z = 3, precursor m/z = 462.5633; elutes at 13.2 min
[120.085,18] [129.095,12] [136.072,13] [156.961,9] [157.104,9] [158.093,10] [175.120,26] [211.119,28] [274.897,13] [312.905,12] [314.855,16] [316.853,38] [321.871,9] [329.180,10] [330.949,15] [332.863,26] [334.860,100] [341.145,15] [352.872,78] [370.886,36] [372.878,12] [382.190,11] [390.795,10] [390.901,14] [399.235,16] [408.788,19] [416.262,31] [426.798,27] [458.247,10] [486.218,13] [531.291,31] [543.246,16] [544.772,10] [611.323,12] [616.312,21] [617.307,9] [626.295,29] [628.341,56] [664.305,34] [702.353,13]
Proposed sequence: AREEGTNPDQIR [90%]
Explained intensity: 30%
Bonds covered: 5 of 11
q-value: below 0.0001
Protein's organism: Corynebacterium glutamicum
Peak assignments:
[120.085,18](none) [129.095,12](none) [136.072,13](none) [156.961,9](none) [157.104,9](none) [158.093,10](y1-NH3) [175.120,26](y1) [211.119,28](b2-NH3) [274.897,13](none) [312.905,12](none) [314.855,16](none) [316.853,38](none) [321.871,9](none) [329.180,10](none) [330.949,15](none) [332.863,26](none) [334.860,100](none) [341.145,15](internal-PDQ) [352.872,78](none) [370.886,36](none) [372.878,12](none) [382.190,11](none) [390.795,10](none) [390.901,14](none) [399.235,16](y3-NH3) [408.788,19](none) [416.262,31](y3) [426.798,27](none) [458.247,10](none) [486.218,13](none) [531.291,31](y4) [543.246,16](b5) [544.772,10](none) [611.323,12](y5-NH3) [616.312,21](none) [617.307,9](none) [626.295,29](b6-H2O) [628.341,56](y5) [664.305,34](none) [702.353,13](none)

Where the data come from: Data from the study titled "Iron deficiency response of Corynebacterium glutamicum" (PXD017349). Organism(s): Corynebacterium glutamicum ATCC 13032. Conditions of this sample: strain: ATCC 13032; genotype: wild type; material: cells; medium: glucose minimal medium; time: late exponential phase; treatment: regular iron; dose: 36 µM iron. The digestion used trypsin. What were the spectra measured on? TripleTOF 6600.